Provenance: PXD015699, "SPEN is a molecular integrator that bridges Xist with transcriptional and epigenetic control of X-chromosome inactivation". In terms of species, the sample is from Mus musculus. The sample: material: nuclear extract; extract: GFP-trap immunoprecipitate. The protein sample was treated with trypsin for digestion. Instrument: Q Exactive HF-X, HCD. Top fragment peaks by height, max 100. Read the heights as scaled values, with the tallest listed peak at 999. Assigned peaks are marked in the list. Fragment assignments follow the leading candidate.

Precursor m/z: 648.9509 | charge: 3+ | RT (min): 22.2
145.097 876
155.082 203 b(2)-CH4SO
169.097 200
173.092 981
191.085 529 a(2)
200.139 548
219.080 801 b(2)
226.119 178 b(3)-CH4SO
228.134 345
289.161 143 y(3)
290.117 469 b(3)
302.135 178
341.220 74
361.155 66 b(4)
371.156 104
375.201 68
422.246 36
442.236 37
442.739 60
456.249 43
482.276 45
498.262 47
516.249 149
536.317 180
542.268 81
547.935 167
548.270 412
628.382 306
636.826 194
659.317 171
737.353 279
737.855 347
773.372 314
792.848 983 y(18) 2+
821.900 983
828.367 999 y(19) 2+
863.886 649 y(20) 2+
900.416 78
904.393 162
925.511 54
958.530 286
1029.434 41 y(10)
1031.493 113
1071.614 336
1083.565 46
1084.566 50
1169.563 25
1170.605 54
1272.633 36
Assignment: M[Oxidation]AAAGGGGGGGRYYGGGNEGGR
P(correct): 60%
Other candidates: other (prob. 40%)
Neutral mass: 1943.831 Da